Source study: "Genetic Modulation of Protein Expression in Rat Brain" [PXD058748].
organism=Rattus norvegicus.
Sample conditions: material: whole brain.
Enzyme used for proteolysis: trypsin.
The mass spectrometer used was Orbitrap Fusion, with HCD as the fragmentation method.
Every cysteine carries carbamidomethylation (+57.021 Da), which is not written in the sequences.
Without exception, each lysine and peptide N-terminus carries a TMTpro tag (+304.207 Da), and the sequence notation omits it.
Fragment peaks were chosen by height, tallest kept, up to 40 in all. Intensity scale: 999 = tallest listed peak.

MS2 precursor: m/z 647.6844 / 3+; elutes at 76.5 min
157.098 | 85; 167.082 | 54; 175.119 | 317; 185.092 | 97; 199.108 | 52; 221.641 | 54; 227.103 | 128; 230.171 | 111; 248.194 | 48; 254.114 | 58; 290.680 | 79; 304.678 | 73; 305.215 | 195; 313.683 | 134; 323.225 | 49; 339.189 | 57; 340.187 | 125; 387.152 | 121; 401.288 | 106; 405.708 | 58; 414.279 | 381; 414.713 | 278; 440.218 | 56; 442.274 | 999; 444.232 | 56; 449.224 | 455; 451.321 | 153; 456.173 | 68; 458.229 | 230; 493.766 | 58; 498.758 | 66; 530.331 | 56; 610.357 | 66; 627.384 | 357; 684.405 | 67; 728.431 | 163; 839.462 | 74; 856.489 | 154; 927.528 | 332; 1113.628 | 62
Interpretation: HPSSDSVAQTPELLR
ID confidence: firm
Also possible: none
Chemical formula: C77[13C]7H138N22[15N]2O28 | Matched intensity: 86% | Cleavages seen: 11 of 14 | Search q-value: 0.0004 | Protein: MAP kinase-activating death domain protein (Madd, O08873) | Taxon: Rattus norvegicus | Order taken from the database: P2-S3, S4-D5
Peak identities: [(157.098, "internal PS-CO"), (167.082, "internal PS-H2O"), (175.119, "y1"), (185.092, "internal PS"), (199.108, "internal TP"), (221.641, "b1++"), (227.103, "internal PE"), (304.678, "b3-H2O++"), (305.215, "whole tag"), (313.683, "b3++"), (340.187, "internal PEL"), (387.152, "internal PSSD"), (401.288, "y3"), (405.708, "b5-H2O++"), (414.279, "a1"), (414.713, "b5++"), (442.274, "b1"), (449.224, "b6-H2O++"), (458.229, "b6++"), (498.758, "b7-H2O++"), (530.331, "y4"), (610.357, "y5-NH3"), (627.384, "y5"), (728.431, "y6"), (839.462, "y7-NH3"), (856.489, "y7"), (927.528, "y8"), (1113.628, "y10")]